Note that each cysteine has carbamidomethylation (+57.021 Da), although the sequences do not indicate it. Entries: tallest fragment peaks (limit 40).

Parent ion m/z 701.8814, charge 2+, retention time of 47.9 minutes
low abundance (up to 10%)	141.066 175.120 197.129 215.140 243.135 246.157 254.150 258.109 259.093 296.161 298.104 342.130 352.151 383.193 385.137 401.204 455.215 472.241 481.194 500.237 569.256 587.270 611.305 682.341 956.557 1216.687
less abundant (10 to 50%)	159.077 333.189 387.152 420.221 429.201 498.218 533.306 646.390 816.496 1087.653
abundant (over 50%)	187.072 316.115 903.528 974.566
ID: GEEIASIGILSSAR
Conf.: 99%
Modified residues: none
Calculated monoisotopic mass: 1401.7464 Da
Precursor error: +1.3 ppm
Matched intensity: 87%
Protein: ATPase PAAT (PAAT, Q9H8K7)
Position in protein: 84-97
Taxon: Homo sapiens
Measured neutral mass: 1401.748 Da
Explained peaks: {"y10": 974.566, "y9": 903.528, "b3": 316.115, "b2": 187.072, "y8": 816.496, "y5": 533.306, "y4": 420.221, "y6": 646.390, "y11": 1087.653, "a2": 159.077, "b4": 429.201, "y3": 333.189, "y10-H2O": 956.557, "a4": 401.204, "int EI-CO": 215.140, "int EE": 259.093, "y1": 175.120, "b6-H2O": 569.256, "a5": 472.241, "b6": 587.270, "b5": 500.237, "int EI": 243.135, "b7-H2O": 682.341, "y12": 1216.687, "b3-H2O": 298.104, "y2": 246.157}

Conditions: The sample analysed here came from Homo sapiens. Fragmentation used: HCD.